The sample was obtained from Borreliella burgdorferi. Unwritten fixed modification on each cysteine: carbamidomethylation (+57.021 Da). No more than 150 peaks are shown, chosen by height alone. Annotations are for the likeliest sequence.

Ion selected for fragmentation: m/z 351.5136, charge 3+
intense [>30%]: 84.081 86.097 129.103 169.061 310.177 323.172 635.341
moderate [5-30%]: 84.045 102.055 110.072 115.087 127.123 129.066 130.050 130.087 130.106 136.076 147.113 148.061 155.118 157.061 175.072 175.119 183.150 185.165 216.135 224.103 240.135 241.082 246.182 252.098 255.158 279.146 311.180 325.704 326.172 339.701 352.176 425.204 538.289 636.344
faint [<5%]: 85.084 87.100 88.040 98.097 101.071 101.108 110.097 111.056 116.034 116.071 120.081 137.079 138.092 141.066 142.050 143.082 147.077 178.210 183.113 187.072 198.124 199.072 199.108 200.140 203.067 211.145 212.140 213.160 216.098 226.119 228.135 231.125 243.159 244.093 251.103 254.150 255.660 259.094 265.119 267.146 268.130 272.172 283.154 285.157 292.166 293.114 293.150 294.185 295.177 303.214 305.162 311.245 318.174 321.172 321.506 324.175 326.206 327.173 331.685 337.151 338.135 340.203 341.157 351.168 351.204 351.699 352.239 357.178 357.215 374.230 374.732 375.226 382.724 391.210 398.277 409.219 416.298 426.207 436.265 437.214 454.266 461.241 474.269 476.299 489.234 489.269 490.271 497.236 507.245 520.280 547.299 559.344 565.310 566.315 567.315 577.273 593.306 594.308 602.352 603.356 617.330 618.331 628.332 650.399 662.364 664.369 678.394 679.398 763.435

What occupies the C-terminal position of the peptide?
Lysine, i.e. K.

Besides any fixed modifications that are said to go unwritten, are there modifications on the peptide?
Yes, it bears deamidation on N1.

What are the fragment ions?
147.113 = y1, 310.177 = y2, 425.204 = y3, 538.289 = y4, 635.341 = y5, 318.174 = y5++, 763.435 = y6, 203.067 = b2, 628.332 = b6, 129.103 = y1-H2O, 130.087 = y1-NH3, 292.166 = y2-H2O, 293.150 = y2-NH3, 147.077 = y2-NH3++, 520.280 = y4-H2O, 617.330 = y5-H2O, 497.236 = b5-H2O, 88.040 = a1, 175.072 = a2, 326.172 = internal-PID, 454.266 = internal-KPID, 489.234 = internal-PIDY, 84.081 = imm K-NH3, 86.097 = imm L/I, 101.108 = imm K, 136.076 = imm Y, 85.084 = imm K-NH3 M+1, 87.100 = imm L/I M+1, 130.106 = y1-H2O M+1, 137.079 = imm Y M+1, 311.180 = y2 M+1, 327.173 = internal-PID M+1, 426.207 = y3 M+1, 618.331 = y5-H2O M+1, 636.344 = y5 M+1

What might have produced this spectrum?
N[+0.9840]SSKPIDYK
Estimated probability: 99%

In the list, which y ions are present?
y1, y2, y3, y4, y5 and y6.

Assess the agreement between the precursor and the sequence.
Compared with the calculated m/z (351.5135), the error amounts to +0.4 ppm.